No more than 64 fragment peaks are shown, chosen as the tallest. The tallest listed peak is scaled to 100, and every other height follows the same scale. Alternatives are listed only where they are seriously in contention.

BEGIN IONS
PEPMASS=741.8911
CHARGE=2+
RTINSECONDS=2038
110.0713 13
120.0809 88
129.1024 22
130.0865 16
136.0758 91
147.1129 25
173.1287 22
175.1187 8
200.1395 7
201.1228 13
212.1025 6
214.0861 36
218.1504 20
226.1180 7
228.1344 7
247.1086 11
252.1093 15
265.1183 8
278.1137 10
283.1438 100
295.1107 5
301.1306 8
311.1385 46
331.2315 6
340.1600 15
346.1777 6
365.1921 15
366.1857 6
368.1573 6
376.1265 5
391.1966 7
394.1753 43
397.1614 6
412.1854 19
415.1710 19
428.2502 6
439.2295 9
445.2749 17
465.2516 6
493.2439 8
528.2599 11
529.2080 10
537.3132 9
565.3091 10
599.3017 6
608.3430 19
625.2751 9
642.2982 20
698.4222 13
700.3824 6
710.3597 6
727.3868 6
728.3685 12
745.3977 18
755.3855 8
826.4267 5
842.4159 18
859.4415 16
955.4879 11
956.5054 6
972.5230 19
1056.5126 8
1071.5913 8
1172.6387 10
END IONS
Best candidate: FYTVINHYNLAK, very high
Mods: none | Calculated mass: 1481.7667 Da | Mass error: +0.6 ppm | Explained intensity: 73% | Backbone bonds with an ion: 10 of 11 | Measured neutral mass: 1481.768 Da | Order not fixed by the main ion series: F1-Y2
Fragment ions: 283.14: a2, 136.08: Imm-Y, 120.08: Imm-F, 311.14: b2, 394.18: b3-H2O, 147.11: y1, 129.10: y1-H2O, 218.15: y2, 412.19: b3, 415.17: int(NHY), 972.52: y8, 608.34: y5, 745.40: y6, 842.42: y7-NH3, 445.27: y4, 130.09: y1-NH3, 859.44: y7, 365.19: int(INH), 252.11: int(NH), 110.07: Imm-H, 201.12: y2-NH3, 728.37: y6-NH3, 247.11: int(YT-H2O), 1172.64: y10, 278.11: int(YN), 1071.59: y9, 493.24: b4-H2O, 265.12: int(YT), 301.13: int(HY), 391.20: int(YNL), 228.13: int(IN), 200.14: y2-H2O, 331.23: y3, 428.25: y4-NH3

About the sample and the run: Sample conditions: run type: standard. Fragmented by HCD. The peptides are synthetic standards.